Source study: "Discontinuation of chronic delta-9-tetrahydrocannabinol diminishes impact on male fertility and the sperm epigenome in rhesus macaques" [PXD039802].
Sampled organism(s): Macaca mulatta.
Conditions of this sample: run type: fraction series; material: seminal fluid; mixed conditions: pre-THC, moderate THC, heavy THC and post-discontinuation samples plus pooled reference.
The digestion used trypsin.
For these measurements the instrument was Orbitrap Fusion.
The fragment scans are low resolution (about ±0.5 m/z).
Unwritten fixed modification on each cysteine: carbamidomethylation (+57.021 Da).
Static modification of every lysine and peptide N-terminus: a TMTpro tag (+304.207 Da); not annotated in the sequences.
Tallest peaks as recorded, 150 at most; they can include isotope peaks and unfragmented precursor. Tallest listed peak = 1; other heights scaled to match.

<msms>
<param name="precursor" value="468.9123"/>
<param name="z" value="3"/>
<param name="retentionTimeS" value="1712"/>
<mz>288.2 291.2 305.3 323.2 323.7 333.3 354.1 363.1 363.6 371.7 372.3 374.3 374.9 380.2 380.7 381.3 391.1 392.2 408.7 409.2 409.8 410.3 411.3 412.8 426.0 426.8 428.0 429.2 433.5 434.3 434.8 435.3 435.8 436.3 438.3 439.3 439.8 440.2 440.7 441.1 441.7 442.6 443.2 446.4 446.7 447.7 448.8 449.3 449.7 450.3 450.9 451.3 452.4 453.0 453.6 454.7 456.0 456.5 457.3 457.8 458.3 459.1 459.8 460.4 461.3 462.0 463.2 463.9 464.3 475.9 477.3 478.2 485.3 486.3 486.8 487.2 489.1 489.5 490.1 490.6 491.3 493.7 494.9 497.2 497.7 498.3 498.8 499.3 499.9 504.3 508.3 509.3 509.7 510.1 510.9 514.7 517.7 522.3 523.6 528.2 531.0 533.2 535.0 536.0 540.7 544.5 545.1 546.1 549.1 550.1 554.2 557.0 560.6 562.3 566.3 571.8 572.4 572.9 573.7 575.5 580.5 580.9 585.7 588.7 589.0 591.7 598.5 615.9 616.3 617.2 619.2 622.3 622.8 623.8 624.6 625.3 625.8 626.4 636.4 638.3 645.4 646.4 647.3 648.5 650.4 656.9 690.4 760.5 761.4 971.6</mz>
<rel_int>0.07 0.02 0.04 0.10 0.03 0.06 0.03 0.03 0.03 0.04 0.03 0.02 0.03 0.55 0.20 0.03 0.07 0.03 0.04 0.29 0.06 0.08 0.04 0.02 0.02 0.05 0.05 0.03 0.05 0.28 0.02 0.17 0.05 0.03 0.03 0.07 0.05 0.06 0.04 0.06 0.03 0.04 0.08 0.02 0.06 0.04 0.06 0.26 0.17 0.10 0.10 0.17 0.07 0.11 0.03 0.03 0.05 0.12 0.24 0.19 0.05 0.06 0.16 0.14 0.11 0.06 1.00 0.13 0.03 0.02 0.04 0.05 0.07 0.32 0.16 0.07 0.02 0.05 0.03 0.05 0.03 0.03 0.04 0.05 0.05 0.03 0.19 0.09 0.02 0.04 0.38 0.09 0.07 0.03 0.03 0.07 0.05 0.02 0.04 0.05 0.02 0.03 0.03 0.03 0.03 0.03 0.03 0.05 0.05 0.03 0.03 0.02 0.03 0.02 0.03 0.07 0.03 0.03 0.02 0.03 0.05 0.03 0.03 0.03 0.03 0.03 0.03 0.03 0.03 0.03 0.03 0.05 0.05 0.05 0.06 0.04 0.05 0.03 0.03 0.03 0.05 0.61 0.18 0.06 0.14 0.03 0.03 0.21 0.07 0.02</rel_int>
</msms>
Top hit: EPDNHVYAR, secure, 98%
Mods: only the fixed ones; Molecular formula: C55[13C]7H94N16[15N]2O19; Monoisotopic mass: 1403.7118 Da; Precursor error: +2.3 ppm; Source protein: Glutathione hydrolase (LOC700936, A0A5F7ZVA7); Protein's organism: Macaca mulatta; Observed mass: 1403.715 Da; Stretches of unproven order: P2-D3, Y7-R9
Peak labels: 323.2 y(5)++; 380.2 y(6)++; 409.2 y(3); 434.3 b(1); 449.3 b(5)++; 463.2 precursor-H2O+++; 486.3 y(8)++; 498.8 b(6)++; 508.3 y(4); 509.3 y(4) 13C; 646.4 b(3); 647.3 b(3) 13C; 760.5 b(4); 761.4 b(4) 13C